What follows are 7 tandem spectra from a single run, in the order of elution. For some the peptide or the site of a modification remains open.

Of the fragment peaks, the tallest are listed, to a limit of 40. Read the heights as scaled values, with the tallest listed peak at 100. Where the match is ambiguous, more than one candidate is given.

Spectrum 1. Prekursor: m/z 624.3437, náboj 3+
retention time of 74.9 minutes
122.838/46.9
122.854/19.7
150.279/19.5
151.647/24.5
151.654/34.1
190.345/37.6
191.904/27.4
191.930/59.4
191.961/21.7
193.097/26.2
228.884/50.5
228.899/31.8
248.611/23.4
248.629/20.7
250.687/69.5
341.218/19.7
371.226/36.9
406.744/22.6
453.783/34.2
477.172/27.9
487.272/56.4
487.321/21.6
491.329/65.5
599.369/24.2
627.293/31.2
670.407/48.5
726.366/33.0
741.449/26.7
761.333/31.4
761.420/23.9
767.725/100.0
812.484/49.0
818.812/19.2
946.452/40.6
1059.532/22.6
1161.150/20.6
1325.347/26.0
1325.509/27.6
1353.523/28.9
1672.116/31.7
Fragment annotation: 599.369 = b_3 +[+229.1629]-QLQ; 670.407 = b_4 +A; 741.449 = b_5 +A; 812.484 = b_6 +A
Rank 1: [+229.1629]-QLQAAASQQWPAWR via the M+1 peak 30%
Neutral mass: 1870.009 Da (M+1 peak)

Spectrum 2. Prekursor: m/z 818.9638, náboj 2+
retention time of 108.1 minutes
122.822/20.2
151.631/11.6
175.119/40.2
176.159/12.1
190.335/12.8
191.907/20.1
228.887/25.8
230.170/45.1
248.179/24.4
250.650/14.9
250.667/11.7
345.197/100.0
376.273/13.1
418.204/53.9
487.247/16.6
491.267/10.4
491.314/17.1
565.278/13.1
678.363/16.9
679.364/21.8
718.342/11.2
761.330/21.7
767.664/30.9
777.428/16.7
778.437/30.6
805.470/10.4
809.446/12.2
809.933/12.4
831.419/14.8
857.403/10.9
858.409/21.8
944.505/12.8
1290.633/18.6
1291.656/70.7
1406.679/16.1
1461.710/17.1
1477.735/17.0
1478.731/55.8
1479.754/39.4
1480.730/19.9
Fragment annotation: 376.273 = y_1 +K[+229.1629]; 805.470 = y_5; 718.342 = b_4; 831.419 = b_5 +I; 944.505 = b_6 +L; 809.446 = p-H2O++; 809.933 = p-NH3++; 230.170 = cleaved tag
Rank 1: [+229.1629]-TEEEILANMK[+229.1629] via the M+1 peak 50%
Neutral mass: 1635.913 Da (M+1 peak)

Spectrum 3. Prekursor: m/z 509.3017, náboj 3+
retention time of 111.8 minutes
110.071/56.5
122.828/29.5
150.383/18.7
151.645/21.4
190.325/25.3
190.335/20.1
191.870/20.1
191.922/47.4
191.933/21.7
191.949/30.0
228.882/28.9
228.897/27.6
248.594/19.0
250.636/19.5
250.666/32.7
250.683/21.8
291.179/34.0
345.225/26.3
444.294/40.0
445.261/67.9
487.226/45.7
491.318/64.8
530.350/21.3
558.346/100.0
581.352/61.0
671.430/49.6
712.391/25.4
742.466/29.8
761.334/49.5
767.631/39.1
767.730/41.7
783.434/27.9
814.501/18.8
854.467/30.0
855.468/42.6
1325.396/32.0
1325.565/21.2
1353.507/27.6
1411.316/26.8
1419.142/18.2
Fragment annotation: 345.225 = y_3 +GLR; 444.294 = y_4 +V; 581.352 = y_5 +H; 291.179 = y_5++; 712.391 = y_6 +M; 783.434 = y_7 +A; 854.467 = y_8 +A; 445.261 = b_3 +[+229.1629]-SGA; 558.346 = b_4 +I; 671.430 = b_5 +L; 742.466 = b_6 +A; 530.350 = a_4; 110.071 = immonium H; 855.468 = y_8 13C
Rank 1: [+229.1629]-SGAILAAMHVGLR via the M+1 peak 99%
Theoretical neutral mass: 1523.8809 Da; Backbone bonds with an ion: 8 of 12; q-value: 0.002; Neutral mass: 1524.883 Da (M+1 peak); Order not fixed by the main ion series: S1-A3, G11-R13

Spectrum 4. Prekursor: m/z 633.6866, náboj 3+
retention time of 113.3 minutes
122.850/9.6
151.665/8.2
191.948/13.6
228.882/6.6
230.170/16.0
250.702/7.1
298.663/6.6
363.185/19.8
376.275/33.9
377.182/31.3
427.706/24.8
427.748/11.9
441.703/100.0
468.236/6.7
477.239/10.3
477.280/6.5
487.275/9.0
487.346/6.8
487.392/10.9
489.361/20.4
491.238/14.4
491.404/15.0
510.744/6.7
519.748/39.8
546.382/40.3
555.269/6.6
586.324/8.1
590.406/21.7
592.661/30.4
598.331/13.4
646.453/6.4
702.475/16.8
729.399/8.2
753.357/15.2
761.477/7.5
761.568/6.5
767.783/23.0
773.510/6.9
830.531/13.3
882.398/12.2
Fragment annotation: 376.275 = y_1 +K[+229.1629]; 489.361 = y_2 +L; 590.406 = y_3 +T; 487.275 = b_2 +[+229.1629]-EQ; 753.357 = b_4 +LE[+23.9581]; 882.398 = b_5 +E; 230.170 = cleaved tag
Rank 1: [+229.1629]-EQLEEVGATVTLK[+229.1629] with an aluminium ion in place of three protons (+23.958 Da) (unlocalised) 90%
Neutral mass: 1898.038 Da

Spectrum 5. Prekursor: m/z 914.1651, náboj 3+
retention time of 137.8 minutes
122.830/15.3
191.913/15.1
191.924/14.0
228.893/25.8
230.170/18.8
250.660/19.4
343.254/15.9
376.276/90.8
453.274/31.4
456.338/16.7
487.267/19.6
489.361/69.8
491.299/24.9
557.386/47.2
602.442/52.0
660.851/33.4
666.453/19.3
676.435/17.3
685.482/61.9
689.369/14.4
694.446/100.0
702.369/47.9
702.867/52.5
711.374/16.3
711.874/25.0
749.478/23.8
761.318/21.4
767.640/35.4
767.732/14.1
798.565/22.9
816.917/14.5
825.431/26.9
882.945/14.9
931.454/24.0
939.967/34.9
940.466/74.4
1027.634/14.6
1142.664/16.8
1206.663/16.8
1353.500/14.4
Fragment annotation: 376.276 = y_1 +K[+229.1629]; 489.361 = y_2 +I; 602.442 = y_3 +L; 749.478 = y_4 +M[+15.9949]; 343.254 = b_1 +[+229.1629]-I; 456.338 = b_2 +I; 557.386 = b_3 +T; 694.446 = b_4 +H; 453.274 = b_6++ +PN; 660.851 = b_10++; 711.374 = b_11++ +T; 825.431 = b_13++ +LD; 939.967 = b_15++ +ND; 685.482 = y_4-CH4SO; 798.565 = y_5-CH4SO; 1027.634 = y_7-CH4SO; 1142.664 = y_8-CH4SO; 676.435 = b_4-H2O; 702.369 = b_11-H2O++; 702.867 = b_11-NH3++; 816.917 = b_13-NH3++; 931.454 = b_15-NH3++; 666.453 = a_4; 230.170 = cleaved tag; 711.874 = b_11++ 13C; 940.466 = b_15++ 13C
Rank 1: [+229.1629]-IITHPNFN[-17.0265]GNTLDNDIM[+15.9949]LIK[+229.1629] 35%; [+229.1629]-IITHPNFNGN[-17.0265]TLDNDIM[+15.9949]LIK[+229.1629] 35%
Neutral mass: 2739.473 Da

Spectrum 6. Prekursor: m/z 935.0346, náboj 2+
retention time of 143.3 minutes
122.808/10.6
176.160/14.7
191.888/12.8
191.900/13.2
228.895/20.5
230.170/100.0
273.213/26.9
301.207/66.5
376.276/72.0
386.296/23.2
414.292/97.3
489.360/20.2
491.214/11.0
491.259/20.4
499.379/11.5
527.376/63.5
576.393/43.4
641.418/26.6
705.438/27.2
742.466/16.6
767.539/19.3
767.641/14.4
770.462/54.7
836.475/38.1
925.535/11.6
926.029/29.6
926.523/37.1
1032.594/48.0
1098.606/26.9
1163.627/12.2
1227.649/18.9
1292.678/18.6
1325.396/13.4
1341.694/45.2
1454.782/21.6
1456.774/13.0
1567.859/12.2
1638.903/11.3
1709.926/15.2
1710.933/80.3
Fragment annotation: 376.276 = y_1 +K[+229.1629]; 489.360 = y_2 +L; 576.393 = y_3 +S; 705.438 = y_4 +E; 836.475 = y_5 +M; 1098.606 = y_7 +YV; 1227.649 = y_8 +E; 1341.694 = y_9 +N; 1454.782 = y_10 +I; 1567.859 = y_11 +L; 301.207 = b_1 +[+229.1629]-A; 414.292 = b_2 +L; 527.376 = b_3 +I; 641.418 = b_4 +N; 770.462 = b_5 +E; 1032.594 = b_7 +YV; 1163.627 = b_8 +M; 1292.678 = b_9 +E; 273.213 = a_1; 386.296 = a_2; 499.379 = a_3; 742.466 = a_5; 925.535 = p-H2O++; 926.029 = p-NH3++; 230.170 = cleaved tag; 926.523 = p-NH3++ 13C
Rank 1: [+229.1629]-ALINEYVMESLK[+229.1629] via the M+1 peak 99%
Theoretical neutral mass: 1867.0531 Da; Backbone bonds with an ion: 10 of 11; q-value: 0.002; Neutral mass: 1868.055 Da (M+1 peak); Order not fixed by the main ion series: Y6-V7

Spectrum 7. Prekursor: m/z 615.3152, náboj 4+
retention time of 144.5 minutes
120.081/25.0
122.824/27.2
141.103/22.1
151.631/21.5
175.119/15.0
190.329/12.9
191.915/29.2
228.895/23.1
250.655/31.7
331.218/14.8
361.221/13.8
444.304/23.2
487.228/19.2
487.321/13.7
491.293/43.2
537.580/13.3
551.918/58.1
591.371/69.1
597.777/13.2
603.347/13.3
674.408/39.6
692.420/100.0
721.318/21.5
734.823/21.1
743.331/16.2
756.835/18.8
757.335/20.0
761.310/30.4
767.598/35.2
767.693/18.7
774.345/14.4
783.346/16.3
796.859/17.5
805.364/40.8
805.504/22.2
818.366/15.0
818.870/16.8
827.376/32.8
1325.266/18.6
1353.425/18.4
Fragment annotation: 175.119 = y_1 +R; 361.221 = y_3 +VS; 603.347 = y_5 +EI; 743.331 = y_13++; 827.376 = y_15++ +PA; 331.218 = b_1 +[+229.1629]-T; 444.304 = b_2 +L; 591.371 = b_3 +F; 692.420 = b_4 +T; 805.504 = b_5 +L; 734.823 = y_13-NH3++; 818.366 = y_15-H2O++; 818.870 = y_15-NH3++; 674.408 = b_4-H2O; 120.081 = immonium F
Rank 1: [+229.1629]-TLFTLPAGTDENTLNEIVSR, carrying a calcium ion in place of two protons (+37.947 Da) at an undetermined site 40%
Neutral mass: 2457.232 Da

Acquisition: The origin of the sample is Lacticaseibacillus rhamnosus. The study compares the proteomes of naturally secreted extracellular vesicles (EVs) and artificially generated cell-derived vesicles (CDVs) from a water kefir isolate of Lactobacillus rhamnosus. The vesicle types were also compared in antioxidant and anti-inflammatory cell assays. Six samples were TMT 6-plex labelled and pooled into one LC-MS/MS run. Sample details: strain: BS-Pro-8 (KCTC 15876BP); material: bacterial vesicles (extracellular vesicles and cell-derived vesicles, pooled); method: TMT 6-plex, nano-LC C18, Orbitrap Exploris 480; tmt channels: extracellular vesicles and cell-derived vesicles. Enzymatic digestion was performed using trypsin. Tandem mass spectra were obtained by HCD.